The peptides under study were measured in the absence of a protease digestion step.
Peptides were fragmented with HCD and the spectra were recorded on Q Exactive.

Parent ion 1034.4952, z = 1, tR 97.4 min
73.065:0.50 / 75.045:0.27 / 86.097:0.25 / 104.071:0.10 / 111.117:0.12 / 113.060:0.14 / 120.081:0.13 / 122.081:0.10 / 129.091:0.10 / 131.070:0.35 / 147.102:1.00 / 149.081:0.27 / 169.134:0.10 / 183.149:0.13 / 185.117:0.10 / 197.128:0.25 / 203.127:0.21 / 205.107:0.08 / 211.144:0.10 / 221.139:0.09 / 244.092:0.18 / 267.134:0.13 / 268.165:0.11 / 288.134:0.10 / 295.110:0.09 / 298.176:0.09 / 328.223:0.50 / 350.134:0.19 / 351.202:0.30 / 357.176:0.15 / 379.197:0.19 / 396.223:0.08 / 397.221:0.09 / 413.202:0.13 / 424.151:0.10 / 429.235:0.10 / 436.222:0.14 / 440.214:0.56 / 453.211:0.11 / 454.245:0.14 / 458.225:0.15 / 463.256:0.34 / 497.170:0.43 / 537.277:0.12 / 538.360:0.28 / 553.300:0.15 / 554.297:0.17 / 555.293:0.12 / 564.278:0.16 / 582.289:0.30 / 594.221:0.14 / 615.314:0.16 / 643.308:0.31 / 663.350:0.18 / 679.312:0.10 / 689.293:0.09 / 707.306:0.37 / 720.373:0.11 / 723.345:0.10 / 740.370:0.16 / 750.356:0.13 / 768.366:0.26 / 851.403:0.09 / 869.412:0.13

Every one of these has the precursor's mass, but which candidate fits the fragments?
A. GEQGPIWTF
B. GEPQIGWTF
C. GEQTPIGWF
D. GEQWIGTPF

A fits best.

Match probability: 0.99
Matched peaks: y2 = 267.134; y3 = 453.211; y5 = 663.350; y6 = 720.373; b6 = 582.289; b7 = 768.366; b8 = 869.412; b6-H2O = 564.278; b7-H2O = 750.356; b8-H2O = 851.403; a7 = 740.370; L/I immonium = 86.097; F immonium = 120.081